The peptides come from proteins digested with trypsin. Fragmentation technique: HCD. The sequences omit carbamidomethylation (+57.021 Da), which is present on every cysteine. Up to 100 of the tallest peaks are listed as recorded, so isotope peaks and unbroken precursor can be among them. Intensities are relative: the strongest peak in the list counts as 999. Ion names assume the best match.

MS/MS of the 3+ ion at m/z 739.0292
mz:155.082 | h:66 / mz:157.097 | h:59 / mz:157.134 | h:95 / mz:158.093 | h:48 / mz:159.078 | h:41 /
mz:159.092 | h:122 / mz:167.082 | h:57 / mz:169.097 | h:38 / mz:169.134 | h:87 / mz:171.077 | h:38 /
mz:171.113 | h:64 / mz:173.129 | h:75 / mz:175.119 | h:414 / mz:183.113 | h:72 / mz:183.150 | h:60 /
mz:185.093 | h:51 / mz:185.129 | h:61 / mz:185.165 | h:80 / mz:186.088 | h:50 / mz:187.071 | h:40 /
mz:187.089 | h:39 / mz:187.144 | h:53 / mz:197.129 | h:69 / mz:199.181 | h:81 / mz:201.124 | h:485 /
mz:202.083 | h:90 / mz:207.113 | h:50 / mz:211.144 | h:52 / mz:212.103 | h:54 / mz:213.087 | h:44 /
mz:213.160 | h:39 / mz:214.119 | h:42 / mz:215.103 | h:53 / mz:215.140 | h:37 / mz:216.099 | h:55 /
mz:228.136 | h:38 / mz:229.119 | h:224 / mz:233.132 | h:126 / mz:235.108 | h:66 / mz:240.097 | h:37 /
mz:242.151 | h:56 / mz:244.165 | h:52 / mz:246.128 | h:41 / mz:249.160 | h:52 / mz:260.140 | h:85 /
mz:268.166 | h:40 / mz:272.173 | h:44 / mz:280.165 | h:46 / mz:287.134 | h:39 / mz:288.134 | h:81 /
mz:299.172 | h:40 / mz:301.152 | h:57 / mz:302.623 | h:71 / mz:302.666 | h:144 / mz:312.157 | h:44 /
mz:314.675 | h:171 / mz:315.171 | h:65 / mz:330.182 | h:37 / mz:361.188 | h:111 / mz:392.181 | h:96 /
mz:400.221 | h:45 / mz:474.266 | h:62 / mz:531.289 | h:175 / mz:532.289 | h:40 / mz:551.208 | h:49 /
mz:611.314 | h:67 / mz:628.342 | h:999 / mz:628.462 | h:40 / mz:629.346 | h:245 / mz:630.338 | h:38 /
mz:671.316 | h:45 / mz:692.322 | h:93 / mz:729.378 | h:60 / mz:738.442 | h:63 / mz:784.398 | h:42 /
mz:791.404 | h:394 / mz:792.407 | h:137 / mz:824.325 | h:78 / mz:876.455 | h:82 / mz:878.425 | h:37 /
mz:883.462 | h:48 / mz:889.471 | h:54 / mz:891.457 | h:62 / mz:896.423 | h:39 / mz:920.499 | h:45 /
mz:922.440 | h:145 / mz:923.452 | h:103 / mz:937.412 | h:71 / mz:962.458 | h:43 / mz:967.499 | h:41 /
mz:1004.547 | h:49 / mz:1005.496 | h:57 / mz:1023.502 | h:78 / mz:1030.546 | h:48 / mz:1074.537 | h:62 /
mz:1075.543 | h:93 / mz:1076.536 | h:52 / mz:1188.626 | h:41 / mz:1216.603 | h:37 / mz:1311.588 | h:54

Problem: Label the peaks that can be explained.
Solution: 628.34 = y(6), 201.12 = a(2), 175.12 = y(1), 791.40 = b(7), 629.35 = y(6) M+1, 229.12 = b(2), 531.29 = y(5), 314.68 = y(6)^2+, 922.44 = y(8), 792.41 = b(7) M+1, 361.19 = y(3), 923.45 = y(8) M+1, 392.18 = b(3), 157.13 = internal-IA-CO, 692.32 = b(6), 202.08 = internal-SN, 185.17 = internal-VL-CO, 1023.50 = y(9), 611.31 = y(6)-NH3, 155.08 = internal-PG, 171.11 = internal-GI, 474.27 = y(4), 185.13 = internal-IA, 301.15 = internal-SNV, 1005.50 = y(9)-H2O, 242.15 = internal-GIA, 1311.59 = y(13), 158.09 = y(1)-NH3, 400.22 = internal-SNVV, 214.12 = internal-NV, 159.08 = internal-AD-CO, 187.07 = internal-AD, 268.17 = internal-PGI, 532.29 = y(5) M+1, 213.16 = internal-VL

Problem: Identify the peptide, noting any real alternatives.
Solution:
1. DLYSNVVLSGGSTMYPGIADR (highly likely, 95%)

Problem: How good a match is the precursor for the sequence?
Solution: Compared with the calculated m/z (739.0282), the error amounts to +1.4 ppm.

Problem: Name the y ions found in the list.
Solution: y1, y3, y4, y5, y6, y8, y9 and y13.